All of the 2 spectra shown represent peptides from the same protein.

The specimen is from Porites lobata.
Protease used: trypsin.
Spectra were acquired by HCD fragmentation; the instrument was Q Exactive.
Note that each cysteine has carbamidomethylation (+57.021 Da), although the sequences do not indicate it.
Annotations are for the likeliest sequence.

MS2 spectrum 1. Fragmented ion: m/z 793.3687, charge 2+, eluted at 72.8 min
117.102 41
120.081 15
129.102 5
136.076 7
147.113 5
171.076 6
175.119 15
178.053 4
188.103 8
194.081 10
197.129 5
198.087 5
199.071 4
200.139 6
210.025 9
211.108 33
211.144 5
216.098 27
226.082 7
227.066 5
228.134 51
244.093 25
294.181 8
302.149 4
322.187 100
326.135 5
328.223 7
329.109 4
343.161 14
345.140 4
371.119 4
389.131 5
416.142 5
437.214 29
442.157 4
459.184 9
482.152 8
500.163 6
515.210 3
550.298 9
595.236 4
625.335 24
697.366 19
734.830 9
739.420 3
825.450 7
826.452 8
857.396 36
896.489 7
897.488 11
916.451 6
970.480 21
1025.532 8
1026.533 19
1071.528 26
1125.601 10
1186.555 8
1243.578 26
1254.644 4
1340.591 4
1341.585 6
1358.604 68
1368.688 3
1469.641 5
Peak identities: y1 175.119; y2 322.187; y3 437.214; y4 550.298; y5 697.366; y6 857.396; y7 970.480; y8 1071.528; y9 1186.555; y10 1243.578; y11 1358.604; b2 228.134; b3 343.161; b5 515.210; y11-H2O 1340.591; y11-NH3 1341.585; y12-NH3 1469.641; y12-H2O^2+ 734.830; b2-NH3 211.108; b3-NH3 326.135; a2 200.139; int. QD 244.093; int. DGDT 389.131; int. QDGD 416.142; F immonium 120.081
Sequence: VQDGDTLCFIDFR
Estimated probability: 99%
Alternatives: none
Probable co-eluting peptide: NTNEVEASLPSFFK/2 at m/z 791.89, with y1 147.113; b2 216.098; y2 294.181; b4 459.184; y5 625.335; y7 825.450; y8 896.489; y9 1025.532

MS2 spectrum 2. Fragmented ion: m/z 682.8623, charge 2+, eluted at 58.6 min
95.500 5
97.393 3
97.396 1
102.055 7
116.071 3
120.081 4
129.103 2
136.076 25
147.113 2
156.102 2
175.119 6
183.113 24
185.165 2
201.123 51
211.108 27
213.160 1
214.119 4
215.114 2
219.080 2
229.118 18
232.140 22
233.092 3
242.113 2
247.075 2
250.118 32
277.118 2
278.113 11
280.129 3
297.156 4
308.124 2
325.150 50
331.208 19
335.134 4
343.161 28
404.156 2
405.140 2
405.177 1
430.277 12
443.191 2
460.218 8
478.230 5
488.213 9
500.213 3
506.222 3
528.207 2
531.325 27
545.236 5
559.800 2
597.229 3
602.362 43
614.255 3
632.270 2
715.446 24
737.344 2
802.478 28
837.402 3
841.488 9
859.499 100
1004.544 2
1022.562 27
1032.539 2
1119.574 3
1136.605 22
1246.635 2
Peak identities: y1 175.119; y2 232.140; y3 331.208; y4 430.277; y5 531.325; y6 602.362; y7 715.446; y8 802.478; y9 859.499; y10 1022.562; y11 1136.605; b2 229.118; b3 343.161; b4 506.222; y2-NH3 215.114; y9-H2O 841.488; y10-H2O 1004.544; y11-NH3 1119.574; y11-H2O^2+ 559.800; b2-H2O 211.108; b3-H2O 325.150; b4-H2O 488.213; b5-H2O 545.236; b6-H2O 632.270; a1 102.055; a2 201.123; a4 478.230; int. VN 214.119; int. NY-CO 250.118; int. NY 278.113; int. YGS 308.124; int. NYG 335.134; Y immonium 136.076
Sequence: EVNYGSLATVVGR
Estimated probability: 99%
Alternatives: none

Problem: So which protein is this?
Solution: phosphoglycerate mutase (2,3-diphosphoglycerate-independent) (PLOB_00025406, A0ABN8NUB7).

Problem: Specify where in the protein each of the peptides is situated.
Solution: EVNYGSLATVVGR (177-189), VQDGDTLCFIDFR (254-266).

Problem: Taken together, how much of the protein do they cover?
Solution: Covered: 26 of 515 residues = 5%.